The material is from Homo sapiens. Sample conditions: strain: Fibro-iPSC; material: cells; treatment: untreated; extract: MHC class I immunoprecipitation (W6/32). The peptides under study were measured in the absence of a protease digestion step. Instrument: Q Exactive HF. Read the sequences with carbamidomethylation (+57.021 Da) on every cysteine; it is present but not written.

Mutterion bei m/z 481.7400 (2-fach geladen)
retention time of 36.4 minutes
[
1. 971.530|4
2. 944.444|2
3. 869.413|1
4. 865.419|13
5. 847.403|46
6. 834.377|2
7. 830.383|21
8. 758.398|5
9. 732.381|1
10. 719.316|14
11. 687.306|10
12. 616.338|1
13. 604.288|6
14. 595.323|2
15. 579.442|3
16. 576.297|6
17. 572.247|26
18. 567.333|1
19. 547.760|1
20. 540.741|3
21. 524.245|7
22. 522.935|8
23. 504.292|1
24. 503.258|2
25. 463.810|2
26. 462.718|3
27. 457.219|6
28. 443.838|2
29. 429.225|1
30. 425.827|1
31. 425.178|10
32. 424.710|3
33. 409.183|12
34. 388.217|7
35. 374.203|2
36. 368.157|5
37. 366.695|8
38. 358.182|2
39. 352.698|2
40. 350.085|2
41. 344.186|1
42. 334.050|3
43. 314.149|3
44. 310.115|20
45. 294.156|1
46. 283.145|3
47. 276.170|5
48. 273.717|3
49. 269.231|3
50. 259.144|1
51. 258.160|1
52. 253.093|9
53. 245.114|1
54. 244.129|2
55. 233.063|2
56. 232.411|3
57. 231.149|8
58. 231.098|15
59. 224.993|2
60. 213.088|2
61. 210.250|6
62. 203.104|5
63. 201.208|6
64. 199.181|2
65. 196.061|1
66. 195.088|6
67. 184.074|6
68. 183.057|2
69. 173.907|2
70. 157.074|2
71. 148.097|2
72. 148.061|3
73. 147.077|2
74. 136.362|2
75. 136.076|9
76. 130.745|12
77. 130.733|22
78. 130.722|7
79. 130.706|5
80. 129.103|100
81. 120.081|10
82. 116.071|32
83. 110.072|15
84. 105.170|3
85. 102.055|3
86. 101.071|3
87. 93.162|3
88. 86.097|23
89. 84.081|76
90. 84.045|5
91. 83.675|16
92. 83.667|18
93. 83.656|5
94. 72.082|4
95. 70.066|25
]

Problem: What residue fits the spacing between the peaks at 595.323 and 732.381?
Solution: The gap equals 137.058 and corresponds to histidine (H), which has a residue mass of 137.059.

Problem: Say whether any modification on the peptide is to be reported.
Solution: No, nothing to report.

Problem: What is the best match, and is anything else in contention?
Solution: KFYVGHDP
Reliability: confident

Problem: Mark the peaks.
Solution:
70.066,imm. P
72.082,imm. V
84.081,imm. K-NH3
110.072,imm. H
116.071,y1
120.081,imm. F
136.076,imm. Y
213.088,y2-H2O
231.098,y2
258.160,b2-H2O
259.144,b2-NH3
276.170,b2
294.156,internal VGH
310.115,internal GHD
358.182,b6-NH3²⁺
366.695,b6²⁺
368.157,y3
409.183,internal VGHD
425.178,y4
457.219,internal YVGH
524.245,y5
595.323,b5
687.306,y6
732.381,b6
830.383,b7-NH3
834.377,y7
847.403,b7

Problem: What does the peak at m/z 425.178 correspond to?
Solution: Identity of m/z 425.178: y4 - the last 4 residues (GHDP), charge 1+.

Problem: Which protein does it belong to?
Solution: NADH dehydrogenase [ubiquinone] 1 alpha subcomplex subunit 6 (NDUFA6, P56556), residues 121 to 128.